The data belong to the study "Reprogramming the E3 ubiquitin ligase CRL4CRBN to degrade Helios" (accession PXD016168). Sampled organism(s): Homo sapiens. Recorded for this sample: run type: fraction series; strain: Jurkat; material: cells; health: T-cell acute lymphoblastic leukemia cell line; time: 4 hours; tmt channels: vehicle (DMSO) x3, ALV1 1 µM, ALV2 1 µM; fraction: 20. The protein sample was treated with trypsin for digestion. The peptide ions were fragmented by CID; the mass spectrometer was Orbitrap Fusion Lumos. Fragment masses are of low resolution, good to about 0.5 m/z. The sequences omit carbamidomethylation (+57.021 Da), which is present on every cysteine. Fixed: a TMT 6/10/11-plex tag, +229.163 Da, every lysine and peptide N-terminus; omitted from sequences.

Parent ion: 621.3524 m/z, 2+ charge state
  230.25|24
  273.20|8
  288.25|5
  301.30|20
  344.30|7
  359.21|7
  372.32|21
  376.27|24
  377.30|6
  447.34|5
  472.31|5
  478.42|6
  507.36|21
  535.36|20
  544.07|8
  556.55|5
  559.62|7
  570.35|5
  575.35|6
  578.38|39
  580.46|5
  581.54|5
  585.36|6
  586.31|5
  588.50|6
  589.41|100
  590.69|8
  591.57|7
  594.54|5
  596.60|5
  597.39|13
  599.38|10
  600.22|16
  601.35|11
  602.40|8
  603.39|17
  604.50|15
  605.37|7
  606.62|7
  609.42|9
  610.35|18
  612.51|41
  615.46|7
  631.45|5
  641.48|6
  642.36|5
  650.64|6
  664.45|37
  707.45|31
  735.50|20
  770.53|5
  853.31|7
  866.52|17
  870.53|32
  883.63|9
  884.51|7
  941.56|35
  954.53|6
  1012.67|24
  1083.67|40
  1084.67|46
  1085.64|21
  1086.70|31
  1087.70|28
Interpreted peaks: 376.27 y(1) +K; 578.38 y(3) +AM; 707.45 y(4) +E; 870.53 y(5) +Y; 941.56 y(6) +A; 301.30 b(1) +A; 372.32 b(2) +A; 535.36 b(3) +Y; 664.45 b(4) +E; 735.50 b(5) +A; 866.52 b(6) +M; 273.20 a(1); 344.30 a(2); 507.36 y(2) or a(3); 612.51 p-18^2+; 377.30 y(1) isotope
Top candidate: AAYEAMK
Est. probability: 99%
Other contenders: n/a
Modified residues: only the fixed ones | Calculated monoisotopic mass: 1240.6891 Da | Precursor mass error: +0.9 ppm | Matched intensity: 38% | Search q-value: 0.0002